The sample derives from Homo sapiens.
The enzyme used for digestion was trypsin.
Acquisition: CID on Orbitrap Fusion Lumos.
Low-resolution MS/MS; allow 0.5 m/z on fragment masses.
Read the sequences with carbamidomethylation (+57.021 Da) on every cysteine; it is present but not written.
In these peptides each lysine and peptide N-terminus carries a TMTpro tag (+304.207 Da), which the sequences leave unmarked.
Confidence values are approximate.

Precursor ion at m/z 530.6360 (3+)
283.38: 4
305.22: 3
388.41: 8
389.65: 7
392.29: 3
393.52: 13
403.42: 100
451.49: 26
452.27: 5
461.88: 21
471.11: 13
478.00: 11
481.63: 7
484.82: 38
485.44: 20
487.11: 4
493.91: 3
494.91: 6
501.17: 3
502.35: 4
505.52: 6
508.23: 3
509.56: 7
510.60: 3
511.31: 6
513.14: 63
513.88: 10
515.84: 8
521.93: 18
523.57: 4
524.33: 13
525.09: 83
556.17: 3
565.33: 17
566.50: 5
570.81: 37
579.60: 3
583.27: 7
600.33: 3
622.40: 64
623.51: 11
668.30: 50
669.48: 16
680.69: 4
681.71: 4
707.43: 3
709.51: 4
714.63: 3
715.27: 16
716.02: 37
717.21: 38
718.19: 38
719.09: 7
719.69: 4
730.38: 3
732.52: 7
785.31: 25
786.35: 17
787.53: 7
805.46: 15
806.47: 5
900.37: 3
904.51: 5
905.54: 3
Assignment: SIYHYGNK
Est. probability: 0.99
Modifications: only the fixed ones | Formula: C61[13C]14H114N14[15N]4O19 | Precursor mass error: +0.2 ppm | Explained intensity: 48% | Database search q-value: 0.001 | Protein match: Lariat debranching enzyme (DBR1, Q9UK59) | Measured neutral mass: 1588.886 Da
Peak annotations: b4++ = 403.42, y3+ = 622.40, b6++ = 513.14, b3+ = 668.30, b5++ = 484.82, y1+ = 451.49, y4+ = 785.31, y5++ = 461.88, y2+ = 565.33, b3+ 13C = 669.48, b4+ = 805.46, y4++ = 393.52, y3+ 13C = 623.51, b4+ 13C = 806.47, y2+ 13C = 566.50, b1+ = 392.29